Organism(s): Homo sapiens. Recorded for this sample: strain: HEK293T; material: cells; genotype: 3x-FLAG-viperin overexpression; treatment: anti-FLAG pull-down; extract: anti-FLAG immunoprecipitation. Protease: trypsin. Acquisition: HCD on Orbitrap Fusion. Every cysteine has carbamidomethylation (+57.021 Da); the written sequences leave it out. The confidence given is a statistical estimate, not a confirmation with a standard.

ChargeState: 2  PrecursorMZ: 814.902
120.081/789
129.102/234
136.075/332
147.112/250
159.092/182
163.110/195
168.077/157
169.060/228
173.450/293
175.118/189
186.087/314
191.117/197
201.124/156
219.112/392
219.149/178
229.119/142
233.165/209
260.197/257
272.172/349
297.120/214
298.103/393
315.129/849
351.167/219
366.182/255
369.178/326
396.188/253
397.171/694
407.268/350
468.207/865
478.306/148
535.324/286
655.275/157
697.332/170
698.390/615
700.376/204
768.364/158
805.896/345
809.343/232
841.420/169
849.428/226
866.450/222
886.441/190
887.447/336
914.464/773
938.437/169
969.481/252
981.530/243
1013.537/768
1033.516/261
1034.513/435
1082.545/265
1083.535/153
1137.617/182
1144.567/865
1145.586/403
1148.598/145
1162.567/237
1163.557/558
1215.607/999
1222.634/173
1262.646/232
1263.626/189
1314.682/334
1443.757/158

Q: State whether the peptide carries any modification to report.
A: No modifications to list.

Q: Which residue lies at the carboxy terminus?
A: Lysine, K.

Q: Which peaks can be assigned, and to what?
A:
120.08,F immonium
129.10,y1-H2O
136.08,Y immonium
147.11,y1
168.08,b2-H2O
169.06,b2-NH3
186.09,b2
191.12,internal AF-CO
201.12,internal VT
219.11,internal AF
229.12,internal EV
260.20,y2
297.12,b3-H2O
298.10,b3-NH3
315.13,b3
396.19,b4-H2O
397.17,b4-NH3
407.27,y3
468.21,b5-NH3
478.31,y4
535.32,y5
697.33,b7-H2O
698.39,y6
805.90,p-H2O^2
914.46,y8
1013.54,y9
1144.57,y10
1215.61,y11
1314.68,y12

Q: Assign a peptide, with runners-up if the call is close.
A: QGEVAMVTDYGAFIK
Confidence: very high

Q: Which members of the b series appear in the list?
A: b2 and b3.